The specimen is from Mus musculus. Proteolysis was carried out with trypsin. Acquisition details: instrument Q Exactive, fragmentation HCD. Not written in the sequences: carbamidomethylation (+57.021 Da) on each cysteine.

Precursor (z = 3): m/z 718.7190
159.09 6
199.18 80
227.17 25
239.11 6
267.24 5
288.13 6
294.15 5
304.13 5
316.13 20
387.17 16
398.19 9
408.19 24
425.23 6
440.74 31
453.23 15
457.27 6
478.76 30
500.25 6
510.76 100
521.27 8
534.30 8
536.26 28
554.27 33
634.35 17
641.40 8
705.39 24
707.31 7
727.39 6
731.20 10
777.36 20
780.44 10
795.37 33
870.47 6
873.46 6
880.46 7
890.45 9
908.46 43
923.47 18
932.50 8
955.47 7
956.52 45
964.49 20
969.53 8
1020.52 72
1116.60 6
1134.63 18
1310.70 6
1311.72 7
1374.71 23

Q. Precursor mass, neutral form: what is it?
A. Result 2153.135 Da; calc: (m/z − 1.00728) × 3.

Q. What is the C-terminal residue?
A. That is lysine (K).

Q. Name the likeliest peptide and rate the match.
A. LLPAFHTPSGIPW(diox)ALLNM(ox)K
Certainty: 90%

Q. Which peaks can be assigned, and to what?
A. 159.09 [immonium W] | 199.18 [a2] | 227.17 [b2] | 239.11 [internal-HT] | 288.13 [internal-PW(diox)-CO] | 294.15 [y2] | 316.13 [internal-PW(diox)] | 387.17 [internal-PW(diox)A] | 408.19 [y3] | 453.23 [internal-PAFH] | 457.27 [y4-CH4SO] | 478.76 [y8-CH4SO++] | 500.25 [internal-IPW(diox)A] | 510.76 [y8++] | 521.27 [y4] | 554.27 [internal-PAFHT] | 634.35 [y5] | 641.40 [y6-CH4SO] | 705.39 [y6] | 780.44 [b7] | 923.47 [y7] | 955.47 [y17-H2O++] | 956.52 [y8-CH4SO] | 964.49 [y17++] | 1020.52 [y8] | 1134.63 [b11] | 1310.70 [y12-CH4SO] | 1374.71 [y12]

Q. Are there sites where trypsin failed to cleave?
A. Missed cleavages: none.